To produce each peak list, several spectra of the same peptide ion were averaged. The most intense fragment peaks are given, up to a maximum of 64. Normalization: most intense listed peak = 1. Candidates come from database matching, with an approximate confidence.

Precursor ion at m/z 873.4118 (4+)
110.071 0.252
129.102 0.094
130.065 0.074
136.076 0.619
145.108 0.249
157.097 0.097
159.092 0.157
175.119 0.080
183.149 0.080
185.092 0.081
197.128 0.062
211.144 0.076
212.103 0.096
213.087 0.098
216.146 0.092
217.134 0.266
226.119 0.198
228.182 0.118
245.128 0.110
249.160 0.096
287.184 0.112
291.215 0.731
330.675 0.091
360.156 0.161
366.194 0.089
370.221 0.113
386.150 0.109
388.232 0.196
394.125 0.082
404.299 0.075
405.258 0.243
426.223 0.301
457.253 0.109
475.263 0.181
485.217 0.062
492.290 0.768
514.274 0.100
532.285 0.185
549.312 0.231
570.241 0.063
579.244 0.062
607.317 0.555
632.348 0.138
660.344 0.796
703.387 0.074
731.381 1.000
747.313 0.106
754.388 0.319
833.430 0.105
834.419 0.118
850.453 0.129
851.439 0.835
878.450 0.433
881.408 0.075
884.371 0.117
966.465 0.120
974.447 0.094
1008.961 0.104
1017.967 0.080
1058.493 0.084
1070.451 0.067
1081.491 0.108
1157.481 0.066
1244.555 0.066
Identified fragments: y1+ +K(+144.10) 291.215 | y2+ +N 405.258 | y3+ +S 492.290 | y4+ +D 607.317 | y5+ +F 754.388 | y6+ +P 851.439 | y6++ 426.223 | y7+ +D 966.465 | y8+ +D 1081.491 | y9+ +Y 1244.555 | b1+ +(+144.10)-A 216.146 | b2+ +A 287.184 | b3+ +T 388.232 | b4+ +S 475.263 | b5+ +G 532.285 | b6+ +Q 660.344 | b7+ +A 731.381 | b8+ +F 878.450 | b15++ 881.408 | b16++ +W 974.447 | b17++ +S 1017.967 | y6-H2O+ 833.430 | y6-NH3+ 834.419 | b3-H2O+ 370.221 | b4-H2O+ 457.253 | b5-H2O+ 514.274 | b17-H2O++ 1008.961 | b18-H2O++ 1058.493 | a6+ 632.348 | a7+ 703.387 | a8+ 850.453 | internal DP-CO 185.092 | internal DP 213.087 | internal FP-CO 217.134 | internal PQ 226.119 | internal FP 245.128 | internal DPF 360.156 | internal PQC(+57.02) 386.150 | internal YDD 394.125 | internal PQC(+57.02)V 485.217 | internal PQC(+57.02)VFD 747.313 | imm. H 110.071 | imm. Y 136.076 | imm. W 159.092 | tag ion 145.108
Candidate sequences:
1. (+144.10)-AATSGQAFPQC(+57.02)VFDHWSVLYDDPFDSNK(+144.10) - 99%
PTMs: an iTRAQ 4-plex tag on the N-terminus, carbamidomethylation on C11 and an iTRAQ 4-plex tag on K28; Formula: C152[13C]6H224N38[15N]2O48S; Matched intensity: 86%; Bond coverage: 20 of 27

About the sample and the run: The sample is from Plasmodium falciparum. Fragmentation used: HCD.